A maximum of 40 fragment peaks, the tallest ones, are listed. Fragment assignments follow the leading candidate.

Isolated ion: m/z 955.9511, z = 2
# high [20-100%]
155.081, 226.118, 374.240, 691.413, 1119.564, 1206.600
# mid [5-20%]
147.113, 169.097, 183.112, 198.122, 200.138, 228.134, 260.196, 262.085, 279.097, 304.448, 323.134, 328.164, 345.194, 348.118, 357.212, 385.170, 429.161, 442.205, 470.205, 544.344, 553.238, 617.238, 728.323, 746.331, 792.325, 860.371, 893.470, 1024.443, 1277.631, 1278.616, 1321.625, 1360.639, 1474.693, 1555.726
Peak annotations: 147.11: y(1) | 260.20: y(2) | 374.24: y(3) | 544.34: y(5) | 691.41: y(6) | 893.47: y(8) | 1119.56: y(10) | 1206.60: y(11) | 1277.63: y(12) | 155.08: b(2) | 226.12: b(3) | 792.33: b(8) | 357.21: y(3)-NH3 | 470.21: b(5)-NH3 | 617.24: b(6)-NH3 | 198.12: a(3) | 169.10: internal PA | 200.14: internal IN-CO | 228.13: internal IN | 262.09: internal NM[+15.9949] | 385.17: internal ASPE | 429.16: internal PESD
Shortlist:
1. GPAFNM[+15.9949]ASPESDFGINLK (prob. 0.99)
Explained intensity: 74%
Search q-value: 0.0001
Protein's organism: Homo sapiens
Precursor neutral mass: 1909.888 Da
Residues whose order the peaks leave open: G1-P2, F4-M6, P9-E10, S11-D12, G14-I15

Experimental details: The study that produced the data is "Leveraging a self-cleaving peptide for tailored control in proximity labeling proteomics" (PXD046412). The sample is from Homo sapiens. Sample details: material: cells; extract: streptavidin pull-down of biotinylated proteins. The digesting enzyme was trypsin. Analysis was carried out on Q Exactive HF. Multiply charged fragments may be listed at their singly charged m/z, since the data were charge-deconvoluted.